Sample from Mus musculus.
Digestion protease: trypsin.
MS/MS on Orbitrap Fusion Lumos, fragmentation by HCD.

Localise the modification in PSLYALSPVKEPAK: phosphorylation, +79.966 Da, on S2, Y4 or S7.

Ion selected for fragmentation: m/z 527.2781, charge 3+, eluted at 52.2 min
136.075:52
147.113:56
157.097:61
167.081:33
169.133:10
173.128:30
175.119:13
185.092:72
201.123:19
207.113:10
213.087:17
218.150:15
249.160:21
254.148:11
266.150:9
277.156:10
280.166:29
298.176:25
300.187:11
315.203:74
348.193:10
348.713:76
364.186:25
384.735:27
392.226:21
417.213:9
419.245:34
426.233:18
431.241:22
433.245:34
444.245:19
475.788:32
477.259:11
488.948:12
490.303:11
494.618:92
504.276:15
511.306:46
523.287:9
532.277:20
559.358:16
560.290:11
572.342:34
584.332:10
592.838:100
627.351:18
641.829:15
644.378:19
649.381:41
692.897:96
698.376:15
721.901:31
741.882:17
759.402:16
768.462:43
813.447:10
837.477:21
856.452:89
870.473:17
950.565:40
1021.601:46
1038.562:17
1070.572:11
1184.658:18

The answer is S7, corresponding to PSLYALS[+79.9663]PVKEPAK. A modification at S7 accounts for b5 at 532.277 and y10 2+ at 560.290, whereas one at Y4 does not. Fits S7, not S2: b2 at 185.092, b5 at 532.277 and y11 2+ at 641.829.

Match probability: 0.99
Marked peaks:
136.075 → immonium Y
147.113 → y1
157.097 → a2
167.081 → b2-H2O
185.092 → b2
201.123 → y2-NH3
218.150 → y2
249.160 → internal-LY-CO
277.156 → internal-LY
280.166 → b3-H2O
298.176 → b3
315.203 → y3
348.193 → internal-LYA
364.186 → internal-SLY
384.735 → y7 2+
419.245 → y8-H3PO4 2+
426.233 → y4-H2O
444.245 → y4
475.788 → y9-H3PO4 2+
494.618 → p-H3PO4 3+
511.306 → y10-H3PO4 2+
532.277 → b5
560.290 → y10 2+
572.342 → y5
584.332 → b11-H3PO4 2+
592.838 → y11-H3PO4 2+
627.351 → b6-H2O
641.829 → y11 2+
649.381 → y12-H3PO4 2+
692.897 → y13-H3PO4 2+
698.376 → y12 2+
741.882 → y13 2+
768.462 → y7
837.477 → y8-H3PO4
950.565 → y9-H3PO4
1021.601 → y10-H3PO4
1184.658 → y11-H3PO4